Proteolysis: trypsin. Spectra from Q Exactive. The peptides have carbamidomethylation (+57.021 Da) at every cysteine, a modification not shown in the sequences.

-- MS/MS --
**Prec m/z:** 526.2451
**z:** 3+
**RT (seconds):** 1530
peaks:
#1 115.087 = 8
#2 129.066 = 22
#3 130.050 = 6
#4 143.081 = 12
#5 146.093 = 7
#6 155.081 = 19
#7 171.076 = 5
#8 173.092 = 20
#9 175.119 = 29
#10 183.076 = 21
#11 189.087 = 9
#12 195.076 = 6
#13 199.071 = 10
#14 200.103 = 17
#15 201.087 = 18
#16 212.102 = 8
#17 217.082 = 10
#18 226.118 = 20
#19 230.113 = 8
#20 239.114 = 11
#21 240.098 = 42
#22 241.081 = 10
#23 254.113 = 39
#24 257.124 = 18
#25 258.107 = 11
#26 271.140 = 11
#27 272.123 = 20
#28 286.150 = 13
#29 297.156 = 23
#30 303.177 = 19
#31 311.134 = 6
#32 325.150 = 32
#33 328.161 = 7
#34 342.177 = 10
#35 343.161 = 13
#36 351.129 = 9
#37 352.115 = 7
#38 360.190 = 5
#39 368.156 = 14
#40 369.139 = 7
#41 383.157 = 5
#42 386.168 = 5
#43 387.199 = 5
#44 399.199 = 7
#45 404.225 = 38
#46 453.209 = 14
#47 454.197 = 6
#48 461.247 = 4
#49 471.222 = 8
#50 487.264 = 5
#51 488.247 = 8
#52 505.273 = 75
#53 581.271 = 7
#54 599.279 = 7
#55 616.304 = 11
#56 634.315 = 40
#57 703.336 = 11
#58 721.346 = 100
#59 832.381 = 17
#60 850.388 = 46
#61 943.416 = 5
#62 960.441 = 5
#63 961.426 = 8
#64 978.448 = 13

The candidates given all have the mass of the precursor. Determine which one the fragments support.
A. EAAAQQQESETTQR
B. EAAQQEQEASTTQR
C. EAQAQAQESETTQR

Answer: A

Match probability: 99%
Assigned peaks:
ion	m/z
y6+	721.346
y4+	505.273
y7+	850.388
int QE-H2O	240.098
y5+	634.315
b3-H2O+	254.113
y3+	404.225
b4-H2O+	325.150
y1+	175.119
b2-H2O+	183.076
a2+	173.092
b3+	272.123
y2+	303.177
b2+	201.087
int QQ	257.124
int AQ	200.103
y7-H2O+	832.381
b5-H2O+	453.209
int QQE-H2O	368.156
y8+	978.448
b4+	343.161
y2-NH3+	286.150
int AA	143.081
int AAQ	271.140
int QE	258.107
y6-H2O+	703.336
y5-H2O+	616.304
int ES	217.082
int ES-H2O	199.071
int AAAQ	342.177
int ES-CO	189.087
y4-NH3+	488.247
y8-NH3+	961.426
int TQ-H2O	212.102
b5+	471.222
int TQ	230.113
int AA-CO	115.087
b6-H2O+	581.271
int AQQ	328.161
b6+	599.279
int AAQQ	399.199
b5-NH3+	454.197
int QQE	386.168
y4-H2O+	487.264
y3-NH3+	387.199
b9+	943.416
y8-H2O+	960.441